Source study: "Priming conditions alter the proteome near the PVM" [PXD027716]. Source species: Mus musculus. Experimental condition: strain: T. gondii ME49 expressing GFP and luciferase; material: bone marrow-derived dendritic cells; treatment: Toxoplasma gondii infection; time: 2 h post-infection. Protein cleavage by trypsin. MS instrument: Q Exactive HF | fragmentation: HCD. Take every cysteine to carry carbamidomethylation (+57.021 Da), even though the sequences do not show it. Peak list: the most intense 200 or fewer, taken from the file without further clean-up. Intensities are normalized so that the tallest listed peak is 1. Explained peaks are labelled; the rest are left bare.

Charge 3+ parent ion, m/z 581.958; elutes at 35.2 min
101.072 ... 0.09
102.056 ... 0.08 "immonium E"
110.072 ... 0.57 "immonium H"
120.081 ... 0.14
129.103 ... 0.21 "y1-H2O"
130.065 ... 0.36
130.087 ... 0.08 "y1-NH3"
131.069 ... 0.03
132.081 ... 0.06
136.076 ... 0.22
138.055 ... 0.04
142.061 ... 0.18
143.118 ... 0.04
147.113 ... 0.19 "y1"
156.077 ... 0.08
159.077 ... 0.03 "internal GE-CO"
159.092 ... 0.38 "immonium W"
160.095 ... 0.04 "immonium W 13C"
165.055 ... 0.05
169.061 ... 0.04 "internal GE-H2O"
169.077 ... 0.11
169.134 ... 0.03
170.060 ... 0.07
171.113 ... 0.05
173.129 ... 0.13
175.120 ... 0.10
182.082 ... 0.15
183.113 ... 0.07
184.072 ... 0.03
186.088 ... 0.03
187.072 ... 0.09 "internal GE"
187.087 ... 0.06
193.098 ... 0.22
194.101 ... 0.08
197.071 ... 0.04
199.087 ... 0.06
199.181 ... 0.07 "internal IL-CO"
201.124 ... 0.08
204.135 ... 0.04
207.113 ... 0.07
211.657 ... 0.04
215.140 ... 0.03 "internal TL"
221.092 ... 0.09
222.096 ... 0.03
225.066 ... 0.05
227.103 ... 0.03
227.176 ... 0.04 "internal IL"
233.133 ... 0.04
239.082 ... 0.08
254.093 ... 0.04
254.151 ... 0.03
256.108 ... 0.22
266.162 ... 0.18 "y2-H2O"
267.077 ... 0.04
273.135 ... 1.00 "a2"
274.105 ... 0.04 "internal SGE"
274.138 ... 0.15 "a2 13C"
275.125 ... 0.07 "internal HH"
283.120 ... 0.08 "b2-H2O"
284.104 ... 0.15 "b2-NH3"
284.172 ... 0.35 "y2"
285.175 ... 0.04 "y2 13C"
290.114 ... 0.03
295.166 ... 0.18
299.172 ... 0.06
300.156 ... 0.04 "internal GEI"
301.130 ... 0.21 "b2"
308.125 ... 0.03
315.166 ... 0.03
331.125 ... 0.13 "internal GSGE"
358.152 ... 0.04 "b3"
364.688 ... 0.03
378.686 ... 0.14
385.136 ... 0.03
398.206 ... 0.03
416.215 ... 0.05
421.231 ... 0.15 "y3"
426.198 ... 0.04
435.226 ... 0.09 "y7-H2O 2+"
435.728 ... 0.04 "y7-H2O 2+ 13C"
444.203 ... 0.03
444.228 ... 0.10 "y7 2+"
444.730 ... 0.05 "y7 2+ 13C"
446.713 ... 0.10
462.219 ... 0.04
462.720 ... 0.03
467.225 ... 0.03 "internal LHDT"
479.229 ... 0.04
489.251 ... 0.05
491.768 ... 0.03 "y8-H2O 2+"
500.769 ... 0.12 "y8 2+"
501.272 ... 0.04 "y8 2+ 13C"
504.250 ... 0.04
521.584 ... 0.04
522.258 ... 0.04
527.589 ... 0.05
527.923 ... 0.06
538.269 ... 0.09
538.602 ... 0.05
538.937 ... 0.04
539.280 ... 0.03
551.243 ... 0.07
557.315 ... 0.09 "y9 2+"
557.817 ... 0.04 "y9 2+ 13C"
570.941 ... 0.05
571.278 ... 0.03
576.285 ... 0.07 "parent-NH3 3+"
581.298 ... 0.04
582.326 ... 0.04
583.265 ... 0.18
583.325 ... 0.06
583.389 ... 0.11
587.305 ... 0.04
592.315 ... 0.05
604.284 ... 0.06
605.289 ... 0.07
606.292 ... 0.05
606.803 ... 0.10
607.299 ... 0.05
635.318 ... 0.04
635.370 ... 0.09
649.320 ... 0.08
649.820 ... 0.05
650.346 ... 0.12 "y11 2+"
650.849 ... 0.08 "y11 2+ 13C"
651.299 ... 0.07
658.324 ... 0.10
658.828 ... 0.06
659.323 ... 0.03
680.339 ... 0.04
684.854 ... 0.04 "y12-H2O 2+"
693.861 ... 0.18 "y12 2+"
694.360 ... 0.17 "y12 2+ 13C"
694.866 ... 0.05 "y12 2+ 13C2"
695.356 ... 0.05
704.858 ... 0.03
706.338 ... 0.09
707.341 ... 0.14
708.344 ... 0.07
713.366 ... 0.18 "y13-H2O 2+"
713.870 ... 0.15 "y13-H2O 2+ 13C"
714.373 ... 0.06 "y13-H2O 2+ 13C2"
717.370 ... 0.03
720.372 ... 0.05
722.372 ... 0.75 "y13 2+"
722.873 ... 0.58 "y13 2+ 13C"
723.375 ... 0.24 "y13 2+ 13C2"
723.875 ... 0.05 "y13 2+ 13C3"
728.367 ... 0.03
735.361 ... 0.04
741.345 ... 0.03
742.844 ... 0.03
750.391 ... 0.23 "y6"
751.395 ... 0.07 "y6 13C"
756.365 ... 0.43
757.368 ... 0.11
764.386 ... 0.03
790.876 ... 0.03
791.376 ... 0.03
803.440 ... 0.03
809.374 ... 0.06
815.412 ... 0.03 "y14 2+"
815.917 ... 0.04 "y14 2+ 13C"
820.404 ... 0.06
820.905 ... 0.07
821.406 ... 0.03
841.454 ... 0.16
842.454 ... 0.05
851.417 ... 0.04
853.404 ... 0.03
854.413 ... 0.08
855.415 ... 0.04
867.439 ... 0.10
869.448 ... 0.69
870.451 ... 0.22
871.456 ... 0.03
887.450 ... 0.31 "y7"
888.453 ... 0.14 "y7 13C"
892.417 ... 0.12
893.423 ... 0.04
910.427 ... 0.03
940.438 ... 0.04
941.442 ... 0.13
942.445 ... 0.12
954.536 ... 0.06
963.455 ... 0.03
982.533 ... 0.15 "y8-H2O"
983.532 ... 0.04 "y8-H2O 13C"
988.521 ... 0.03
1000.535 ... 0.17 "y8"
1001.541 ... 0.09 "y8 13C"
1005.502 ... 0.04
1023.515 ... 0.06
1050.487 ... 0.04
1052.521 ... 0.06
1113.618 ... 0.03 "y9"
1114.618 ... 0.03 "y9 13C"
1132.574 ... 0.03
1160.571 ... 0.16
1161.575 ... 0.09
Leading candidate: NWGSGEILHDTLHHK
Confidence in the match: 0.99
Molecular formula: C77H114N24O23
Calculated monoisotopic mass: 1742.8489 Da
Cleavages seen: 11 of 14
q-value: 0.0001
Source protein: Nitric oxide synthase, inducible (Nos2, P29477)
Residues: 83-97
Residues the ladder does not order: G5-E6, D10-L12